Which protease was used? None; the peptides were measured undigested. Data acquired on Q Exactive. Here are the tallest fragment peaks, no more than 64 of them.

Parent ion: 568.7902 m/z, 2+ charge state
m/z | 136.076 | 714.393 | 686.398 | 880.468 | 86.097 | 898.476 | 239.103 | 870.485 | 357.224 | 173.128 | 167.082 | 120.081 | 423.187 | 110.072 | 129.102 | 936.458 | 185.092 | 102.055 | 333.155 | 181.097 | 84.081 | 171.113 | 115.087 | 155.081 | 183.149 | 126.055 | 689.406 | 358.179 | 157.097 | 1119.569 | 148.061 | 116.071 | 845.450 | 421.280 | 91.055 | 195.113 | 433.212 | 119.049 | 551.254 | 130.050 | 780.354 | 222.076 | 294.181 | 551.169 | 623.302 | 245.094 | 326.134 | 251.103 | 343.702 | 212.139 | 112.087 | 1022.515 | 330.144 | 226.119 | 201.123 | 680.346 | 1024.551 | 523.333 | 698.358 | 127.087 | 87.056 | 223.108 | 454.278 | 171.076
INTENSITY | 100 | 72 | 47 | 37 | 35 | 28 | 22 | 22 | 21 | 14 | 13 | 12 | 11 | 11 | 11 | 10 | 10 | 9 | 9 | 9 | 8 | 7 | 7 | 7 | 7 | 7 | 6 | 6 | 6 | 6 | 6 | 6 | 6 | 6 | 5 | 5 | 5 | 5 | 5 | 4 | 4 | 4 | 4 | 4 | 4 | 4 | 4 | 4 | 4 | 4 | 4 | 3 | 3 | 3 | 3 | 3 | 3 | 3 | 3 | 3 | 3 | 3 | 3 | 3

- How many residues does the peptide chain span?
  Residues: 10.

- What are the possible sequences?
  SIRPPYPSYG
Reliability: secure, 99%

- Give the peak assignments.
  [(136.076, "Imm-Y"), (714.393, "b6"), (686.398, "a6"), (880.468, "b8-H2O"), (86.097, "Imm-L/I"), (898.476, "b8"), (239.103, "y2"), (870.485, "a8"), (357.224, "b3"), (173.128, "a2"), (167.082, "int(PS-H2O)"), (423.187, "y4"), (936.458, "y8"), (185.092, "int(PS)"), (358.179, "int(PPY)"), (157.097, "int(PS-CO)"), (195.113, "int(PP)"), (780.354, "y7"), (326.134, "y3"), (251.103, "int(SY)"), (112.087, "Imm-R-NH3"), (201.123, "b2"), (223.108, "int(SY-CO)"), (454.278, "b4")]

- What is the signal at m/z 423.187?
  m/z 423.187, ion y4, the last 4 residues (PSYG), charge 1+.

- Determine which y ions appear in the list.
  y2, y3, y4, y7 and y8.

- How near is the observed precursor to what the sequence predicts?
  The expected m/z is 568.7904, making the error -0.3 ppm.